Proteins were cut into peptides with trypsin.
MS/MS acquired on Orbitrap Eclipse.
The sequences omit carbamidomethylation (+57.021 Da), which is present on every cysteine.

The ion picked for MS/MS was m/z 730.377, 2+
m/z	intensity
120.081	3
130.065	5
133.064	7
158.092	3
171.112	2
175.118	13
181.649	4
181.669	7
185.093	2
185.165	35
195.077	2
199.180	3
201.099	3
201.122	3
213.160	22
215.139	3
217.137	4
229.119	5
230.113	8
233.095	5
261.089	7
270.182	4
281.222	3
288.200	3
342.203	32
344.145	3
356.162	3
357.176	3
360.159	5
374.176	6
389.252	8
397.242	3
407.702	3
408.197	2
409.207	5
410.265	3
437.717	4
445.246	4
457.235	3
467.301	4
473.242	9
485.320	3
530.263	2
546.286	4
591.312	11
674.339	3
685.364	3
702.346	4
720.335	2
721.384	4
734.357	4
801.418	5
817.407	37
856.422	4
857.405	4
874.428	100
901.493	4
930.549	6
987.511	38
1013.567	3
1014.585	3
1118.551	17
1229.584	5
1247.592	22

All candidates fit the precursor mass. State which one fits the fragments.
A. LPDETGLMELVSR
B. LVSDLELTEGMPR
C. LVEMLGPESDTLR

C. Per candidate, the matched b and y ions number 2 for A, 3 for B and 14 for C.

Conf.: secure
Fragment assignments: 175.118 y1, 288.200 y2, 389.252 y3, 591.312 y5, 817.407 y7, 409.207 y7++, 874.428 y8, 437.717 y8++, 987.511 y9, 1118.551 y10, 1247.592 y11, 213.160 b2, 342.203 b3, 473.242 b4, 158.092 y1-NH3, 702.346 y6-H2O, 856.422 y8-H2O, 857.405 y8-NH3, 1229.584 y11-H2O, 185.165 a2, 445.246 a4, 171.112 int LG, 201.122 int VE-CO, 215.139 int TL, 229.119 int VE, 233.095 int EM-CO, 261.089 int EM, 356.162 int EML-H2O, 360.159 int VEM, 374.176 int EML